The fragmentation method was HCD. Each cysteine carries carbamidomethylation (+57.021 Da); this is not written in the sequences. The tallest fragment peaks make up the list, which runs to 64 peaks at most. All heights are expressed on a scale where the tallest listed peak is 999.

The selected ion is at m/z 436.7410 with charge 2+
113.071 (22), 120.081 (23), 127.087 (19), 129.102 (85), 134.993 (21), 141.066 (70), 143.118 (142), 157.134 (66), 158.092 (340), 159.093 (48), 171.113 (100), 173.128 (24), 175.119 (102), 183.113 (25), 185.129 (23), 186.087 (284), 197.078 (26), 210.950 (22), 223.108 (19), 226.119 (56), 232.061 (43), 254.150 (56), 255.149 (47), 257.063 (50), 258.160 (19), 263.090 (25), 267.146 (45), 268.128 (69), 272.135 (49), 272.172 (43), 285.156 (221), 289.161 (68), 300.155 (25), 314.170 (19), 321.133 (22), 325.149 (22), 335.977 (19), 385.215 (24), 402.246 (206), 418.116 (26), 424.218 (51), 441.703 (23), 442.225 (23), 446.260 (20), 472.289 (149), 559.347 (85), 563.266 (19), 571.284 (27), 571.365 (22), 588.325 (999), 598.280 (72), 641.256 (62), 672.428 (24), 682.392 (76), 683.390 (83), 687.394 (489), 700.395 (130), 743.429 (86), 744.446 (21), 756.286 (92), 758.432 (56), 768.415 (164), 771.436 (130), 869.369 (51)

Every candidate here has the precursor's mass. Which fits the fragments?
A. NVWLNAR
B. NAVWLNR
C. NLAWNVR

The peptide is NAVWLNR (B). Matched b and y ions per candidate: 2 for A, 8 for B and 2 for C.

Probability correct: 0.99
Assigned peaks: internal AV-28 at 143.118; a2 at 158.092; imm. W at 159.093; internal AV at 171.113; y1 at 175.119; b2 at 186.087; b3-18 at 267.146; b3-17 at 268.128; y2-17 at 272.135; b3 at 285.156; y2 at 289.161; y3-17 at 385.215; y3 at 402.246; y4 at 588.325; y5 at 687.394; y6 at 758.432